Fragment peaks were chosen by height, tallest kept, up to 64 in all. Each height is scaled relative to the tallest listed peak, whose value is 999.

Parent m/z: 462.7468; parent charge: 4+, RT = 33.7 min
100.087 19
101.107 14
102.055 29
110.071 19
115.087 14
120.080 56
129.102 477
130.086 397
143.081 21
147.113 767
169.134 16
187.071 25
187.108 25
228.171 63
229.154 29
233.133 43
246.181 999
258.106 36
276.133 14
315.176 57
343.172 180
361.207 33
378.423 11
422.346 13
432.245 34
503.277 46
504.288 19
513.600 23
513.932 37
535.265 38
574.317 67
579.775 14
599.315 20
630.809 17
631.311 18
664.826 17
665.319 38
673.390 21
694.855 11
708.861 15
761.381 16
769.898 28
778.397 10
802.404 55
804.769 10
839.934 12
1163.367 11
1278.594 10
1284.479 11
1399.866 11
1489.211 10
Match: RGEIRRMM[Oxidation]EVAAADVK
P(correct): 0.50
Competing matches: RGEIRRM[Oxidation]MEVAAADVK [0.50]
The doubt is over which residue is modified.
Protein: Cytosolic non-specific dipeptidase (CNDP2, Q96KP4)
Location: 38-53
Precursor neutral mass: 1846.958 Da
Matched peaks for the leading candidate: 101.107 is Imm-K, 102.055 is Imm-E, 115.087 is internal-AA-CO, 129.102 is y1-H2O, 130.086 is y1-NH3, 143.081 is internal-AA, 147.113 is y1, 187.071 is internal-GE, 228.171 is y2-H2O, 229.154 is y2-NH3, 246.181 is y2, 258.106 is internal-AAD, 315.176 is a3, 343.172 is b3, 361.207 is y3, 432.245 is y4, 503.277 is y5, 574.317 is y6, 579.775 is b9-NH3^2, 664.826 is b11-NH3^2, 673.390 is y7, 708.861 is b12^2

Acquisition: The sample is from Homo sapiens. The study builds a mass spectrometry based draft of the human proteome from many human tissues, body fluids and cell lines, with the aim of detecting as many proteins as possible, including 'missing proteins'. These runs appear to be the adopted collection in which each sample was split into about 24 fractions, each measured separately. The protease here was trypsin. Note that fragmentation was by HCD.